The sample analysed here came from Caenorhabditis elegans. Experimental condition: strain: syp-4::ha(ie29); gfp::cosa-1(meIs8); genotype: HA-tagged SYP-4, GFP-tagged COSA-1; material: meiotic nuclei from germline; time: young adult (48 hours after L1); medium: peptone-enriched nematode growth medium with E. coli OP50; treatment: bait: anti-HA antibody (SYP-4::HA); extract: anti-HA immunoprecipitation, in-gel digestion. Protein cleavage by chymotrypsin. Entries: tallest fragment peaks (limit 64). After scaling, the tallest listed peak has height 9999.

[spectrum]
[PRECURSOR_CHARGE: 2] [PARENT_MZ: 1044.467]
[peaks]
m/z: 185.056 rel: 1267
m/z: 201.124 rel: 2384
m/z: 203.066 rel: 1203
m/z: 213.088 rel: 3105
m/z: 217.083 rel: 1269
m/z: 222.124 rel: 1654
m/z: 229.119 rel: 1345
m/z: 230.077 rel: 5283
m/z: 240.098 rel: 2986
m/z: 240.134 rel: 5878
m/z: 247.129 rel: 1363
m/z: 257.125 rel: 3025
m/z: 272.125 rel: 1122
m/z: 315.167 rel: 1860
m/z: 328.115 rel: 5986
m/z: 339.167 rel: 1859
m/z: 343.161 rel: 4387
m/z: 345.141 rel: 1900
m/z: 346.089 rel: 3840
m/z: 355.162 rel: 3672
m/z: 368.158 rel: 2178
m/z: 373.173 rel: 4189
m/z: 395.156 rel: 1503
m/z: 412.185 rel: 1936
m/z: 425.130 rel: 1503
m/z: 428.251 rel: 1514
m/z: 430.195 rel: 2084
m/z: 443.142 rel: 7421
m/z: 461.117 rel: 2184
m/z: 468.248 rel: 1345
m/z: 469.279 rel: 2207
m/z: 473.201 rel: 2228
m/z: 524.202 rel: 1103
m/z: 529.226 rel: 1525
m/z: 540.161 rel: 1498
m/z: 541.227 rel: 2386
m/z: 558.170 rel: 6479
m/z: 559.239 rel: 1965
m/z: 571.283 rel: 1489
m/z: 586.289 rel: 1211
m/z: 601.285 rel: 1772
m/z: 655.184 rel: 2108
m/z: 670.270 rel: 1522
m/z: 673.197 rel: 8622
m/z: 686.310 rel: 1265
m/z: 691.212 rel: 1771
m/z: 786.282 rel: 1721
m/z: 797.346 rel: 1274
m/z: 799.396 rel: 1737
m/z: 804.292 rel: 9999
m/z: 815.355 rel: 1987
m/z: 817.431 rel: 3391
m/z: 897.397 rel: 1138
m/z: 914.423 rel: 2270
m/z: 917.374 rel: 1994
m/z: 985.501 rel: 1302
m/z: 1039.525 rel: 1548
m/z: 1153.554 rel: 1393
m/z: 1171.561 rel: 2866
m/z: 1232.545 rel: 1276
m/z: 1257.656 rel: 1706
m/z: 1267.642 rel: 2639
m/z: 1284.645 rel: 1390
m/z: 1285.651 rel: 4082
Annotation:
y2 +DL 247.129
y7 804.292
y8 +L 917.374
b3 +EKD 373.173
b5 +LD 601.285
b9 985.501
b11 +AD 1171.561
b11++ 586.289
b12 +L 1284.645
y2-H2O 229.119
y7-H2O 786.282
b2-H2O 240.134
b3-H2O 355.162
b4-H2O 468.248
b11-H2O 1153.554
int NAA 257.125
int KAD 315.167
int PDD 328.115
int LDN 343.161
int DDD 346.089
int KADL 428.251
int PDDD 443.142
int DDDD 461.117
int PDDDD 558.170
int PDDDDD 673.197
Likeliest peptide: EKDLDNAAKADLPDDDDDL
Match confidence: 0.90
Modifications: none
Elemental formula: C85H134N22O39
Explained intensity: 53%
Backbone bonds with an ion: 6 of 18
Protein: GTP-binding nuclear protein ran-1 (ran-1, O17915)
Location: 197-215